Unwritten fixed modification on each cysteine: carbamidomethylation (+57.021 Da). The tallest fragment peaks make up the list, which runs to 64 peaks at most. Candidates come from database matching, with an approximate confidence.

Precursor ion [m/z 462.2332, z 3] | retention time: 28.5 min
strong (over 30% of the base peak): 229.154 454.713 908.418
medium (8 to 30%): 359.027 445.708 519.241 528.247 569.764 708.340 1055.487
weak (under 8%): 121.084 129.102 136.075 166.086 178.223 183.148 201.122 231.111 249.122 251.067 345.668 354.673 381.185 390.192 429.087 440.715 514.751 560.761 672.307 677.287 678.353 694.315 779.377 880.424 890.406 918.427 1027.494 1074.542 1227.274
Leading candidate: HTRPTDAEFTPL, 80%
Precursor neutral mass: 1383.678 Da
Ions assigned: 229.154: y2, 708.340: b6, 354.673: b6++, 779.377: b7, 390.192: b7++, 908.418: b8, 454.713: b8++, 1055.487: b9, 528.247: b9++, 345.668: b6-H2O++, 381.185: b7-H2O++, 890.406: b8-H2O, 445.708: b8-H2O++, 519.241: b9-H2O++, 569.764: b10-H2O++, 880.424: a8, 1027.494: a9, 231.111: FT-H2O internal, 249.122: FT internal

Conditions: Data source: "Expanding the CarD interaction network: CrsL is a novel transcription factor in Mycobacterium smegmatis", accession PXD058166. The sample under study is from Mycolicibacterium smegmatis. Experimental condition: material: cells; genotype: ApeB-FLAG; treatment: anhydrotetracycline induction; dose: 10 ng/mL anhydrotetracycline; time: stationary phase (24 h); medium: Middlebrook 7H9 with 0.2% glycerol and 0.05% Tween 80; extract: anti-FLAG immunoprecipitation eluate. enzyme=trypsin. The spectra come from Orbitrap Fusion Lumos, and fragmentation was by HCD.